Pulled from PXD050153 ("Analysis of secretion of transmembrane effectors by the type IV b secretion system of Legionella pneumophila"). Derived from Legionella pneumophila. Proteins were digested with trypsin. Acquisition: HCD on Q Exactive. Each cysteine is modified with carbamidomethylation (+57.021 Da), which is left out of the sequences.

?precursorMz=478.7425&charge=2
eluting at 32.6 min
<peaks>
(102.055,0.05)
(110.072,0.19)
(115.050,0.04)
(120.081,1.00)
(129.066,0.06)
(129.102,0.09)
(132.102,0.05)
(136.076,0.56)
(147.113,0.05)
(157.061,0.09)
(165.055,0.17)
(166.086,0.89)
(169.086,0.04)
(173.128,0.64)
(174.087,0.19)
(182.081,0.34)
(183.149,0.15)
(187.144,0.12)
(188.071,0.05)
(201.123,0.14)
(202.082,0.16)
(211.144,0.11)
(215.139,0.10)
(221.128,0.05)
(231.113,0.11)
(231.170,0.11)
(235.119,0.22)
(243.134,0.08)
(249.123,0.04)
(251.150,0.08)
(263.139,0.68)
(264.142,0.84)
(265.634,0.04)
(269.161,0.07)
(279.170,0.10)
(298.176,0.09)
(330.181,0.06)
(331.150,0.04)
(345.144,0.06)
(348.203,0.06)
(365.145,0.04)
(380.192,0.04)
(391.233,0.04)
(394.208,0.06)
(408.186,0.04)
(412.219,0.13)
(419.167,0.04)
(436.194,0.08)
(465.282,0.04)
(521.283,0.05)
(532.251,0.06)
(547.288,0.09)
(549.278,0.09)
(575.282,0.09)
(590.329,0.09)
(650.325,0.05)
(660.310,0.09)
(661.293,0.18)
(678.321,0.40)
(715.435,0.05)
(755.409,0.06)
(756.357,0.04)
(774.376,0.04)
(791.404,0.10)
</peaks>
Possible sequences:
- NSPHLEIF [very likely]
Mods: none | Chemical formula: C44H65N11O13 | Precursor mass error: -6.1 ppm | Intensity explained: 40% | Backbone bonds with an ion: 5 of 7 | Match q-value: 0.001 | Protein: Chaperone protein HtpG (htpG, Q5ZVS1) | Residues: 443-450 | Observed mass: 955.470 Da | Peptide ends: one end was not made by the enzyme
Fragment matches: 120.081 (imm. F), 166.086 (y1), 678.321 (b6), 174.087 (a2), 110.072 (imm. H), 661.293 (b6-NH3), 202.082 (b2), 791.404 (b7), 279.170 (y2), 660.310 (b6-H2O), 549.278 (b5), 590.329 (PHLEI internal), 436.194 (b4), 755.409 (y6), 532.251 (b5-NH3), 348.203 (PHL internal), 102.055 (imm. E), 650.325 (a6), 521.283 (a5), 774.376 (b7-NH3), 419.167 (b4-NH3), 331.150 (b6-NH3++), 380.192 (HLE internal)